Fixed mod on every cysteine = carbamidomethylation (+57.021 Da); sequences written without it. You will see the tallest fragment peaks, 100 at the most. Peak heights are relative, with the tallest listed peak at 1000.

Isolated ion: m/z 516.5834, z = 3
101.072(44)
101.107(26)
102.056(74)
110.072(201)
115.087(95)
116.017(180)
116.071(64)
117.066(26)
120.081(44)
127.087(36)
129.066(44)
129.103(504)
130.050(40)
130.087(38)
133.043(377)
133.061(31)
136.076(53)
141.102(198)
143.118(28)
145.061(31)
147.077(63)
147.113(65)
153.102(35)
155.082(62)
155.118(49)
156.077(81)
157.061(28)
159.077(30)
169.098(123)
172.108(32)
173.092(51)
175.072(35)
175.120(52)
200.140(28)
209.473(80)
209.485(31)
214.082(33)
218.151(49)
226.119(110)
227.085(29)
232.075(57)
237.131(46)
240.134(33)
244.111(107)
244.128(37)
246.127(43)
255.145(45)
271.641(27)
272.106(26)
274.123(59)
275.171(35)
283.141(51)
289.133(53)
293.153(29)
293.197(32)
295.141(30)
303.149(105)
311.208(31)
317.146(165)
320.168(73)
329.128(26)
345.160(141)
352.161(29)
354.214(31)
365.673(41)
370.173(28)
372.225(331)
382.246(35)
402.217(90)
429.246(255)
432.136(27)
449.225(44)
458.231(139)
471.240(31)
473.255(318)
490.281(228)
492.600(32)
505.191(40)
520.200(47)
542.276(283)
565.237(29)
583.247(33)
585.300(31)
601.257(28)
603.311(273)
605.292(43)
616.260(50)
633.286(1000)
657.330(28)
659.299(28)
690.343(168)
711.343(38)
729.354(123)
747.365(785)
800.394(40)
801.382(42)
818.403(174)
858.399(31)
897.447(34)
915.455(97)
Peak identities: 101.072 -> internal AG-28; 101.107 -> a1; 117.066 -> internal GS-28; 127.087 -> internal GP-28; 129.066 -> internal AG; 129.103 -> y1-18; 130.087 -> y1-17; 133.043 -> immonium C(cam); 141.102 -> internal PA-28; 145.061 -> internal GS; 147.077 -> internal SS-28; 147.113 -> y1; 155.082 -> internal GP; 157.061 -> internal SS-18; 169.098 -> internal PA; 175.072 -> internal SS; 200.140 -> y2-18; 218.151 -> y2; 226.119 -> internal PAG; 232.075 -> internal AC; 237.131 -> b4^2; 246.127 -> internal CI-28; 272.106 -> b2-17; 274.123 -> internal CI; 275.171 -> y3; 283.141 -> internal GPGA; 289.133 -> b2; 293.153 -> y7-18^2; 317.146 -> b5^2; 329.128 -> internal ACP; 345.160 -> internal CIA; 354.214 -> y4-18; 365.673 -> b6^2; 372.225 -> y4; 402.217 -> b3; 429.246 -> y5; 449.225 -> y11-18^2; 458.231 -> y11^2; 473.255 -> b4; 505.191 -> internal CIAC; 585.300 -> y7-18; 603.311 -> y7; 605.292 -> a5; 616.260 -> b5-17; 633.286 -> b5; 690.343 -> y8; 729.354 -> y9-18; 747.365 -> y9; 800.394 -> y10-18; 801.382 -> b7; 818.403 -> y10; 858.399 -> b8; 897.447 -> y11-18; 915.455 -> y11
Shortlist: {"KCIACPAGSSSGPGAK": 0.99}
Explained intensity: 71%
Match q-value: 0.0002

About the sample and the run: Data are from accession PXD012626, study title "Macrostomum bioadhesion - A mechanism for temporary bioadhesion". Species: Macrostomum lignano. The sample: strain: DV1; material: tail tissue; extract: deglycosylated. The protease here was Lys-N. MS/MS on Q Exactive, fragmentation by HCD.